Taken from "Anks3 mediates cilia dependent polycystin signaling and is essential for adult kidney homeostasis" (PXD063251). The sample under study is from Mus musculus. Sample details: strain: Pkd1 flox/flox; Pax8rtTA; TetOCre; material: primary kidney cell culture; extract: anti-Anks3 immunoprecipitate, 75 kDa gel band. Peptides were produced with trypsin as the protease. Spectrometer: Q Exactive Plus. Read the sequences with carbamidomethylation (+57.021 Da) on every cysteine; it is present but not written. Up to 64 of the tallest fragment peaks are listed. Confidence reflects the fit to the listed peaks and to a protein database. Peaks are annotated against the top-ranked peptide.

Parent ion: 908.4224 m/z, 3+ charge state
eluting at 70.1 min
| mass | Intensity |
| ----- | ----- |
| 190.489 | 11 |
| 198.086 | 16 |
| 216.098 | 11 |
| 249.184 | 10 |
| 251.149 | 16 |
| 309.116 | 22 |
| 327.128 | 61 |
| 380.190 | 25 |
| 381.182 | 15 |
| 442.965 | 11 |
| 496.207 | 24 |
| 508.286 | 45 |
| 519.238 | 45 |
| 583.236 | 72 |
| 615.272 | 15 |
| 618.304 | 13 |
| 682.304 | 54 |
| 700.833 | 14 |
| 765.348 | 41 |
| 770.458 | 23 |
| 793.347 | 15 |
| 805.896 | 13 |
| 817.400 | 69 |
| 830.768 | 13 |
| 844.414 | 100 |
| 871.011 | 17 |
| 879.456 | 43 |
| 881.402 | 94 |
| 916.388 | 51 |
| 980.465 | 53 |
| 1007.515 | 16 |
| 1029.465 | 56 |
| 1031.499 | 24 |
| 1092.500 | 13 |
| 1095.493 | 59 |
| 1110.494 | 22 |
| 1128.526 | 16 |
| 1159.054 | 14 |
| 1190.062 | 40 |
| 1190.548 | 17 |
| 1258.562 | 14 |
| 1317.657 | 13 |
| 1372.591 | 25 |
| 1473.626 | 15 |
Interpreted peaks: 381.18 = y3, 496.21 = y4, 583.24 = y5, 682.30 = y6, 881.40 = y8, 980.47 = y9, 1095.49 = y10, 1258.56 = y11, 1372.59 = y12, 1190.06 = y21^2+, 1110.49 = b10, 519.24 = y5-64, 618.30 = y6-64, 793.35 = y7-17, 817.40 = y8-64, 1031.50 = y10-64, 327.13 = b3-18, 1092.50 = b10-18, 198.09 = int SQ-18, 216.10 = int SQ, 380.19 = int QPGP, 508.29 = int PGPQK
Assignment: ESQPGPQKEELQNYDVAQVSDSM(ox)K [fairly high, 90%]
Molecular formula: C113H179N31O45S
Theoretical neutral mass: 2722.2392 Da
Matched intensity: 60%
Bonds covered: 11 of 23
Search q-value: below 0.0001
Protein's organism: Mus musculus
Observed mass: 2722.245 Da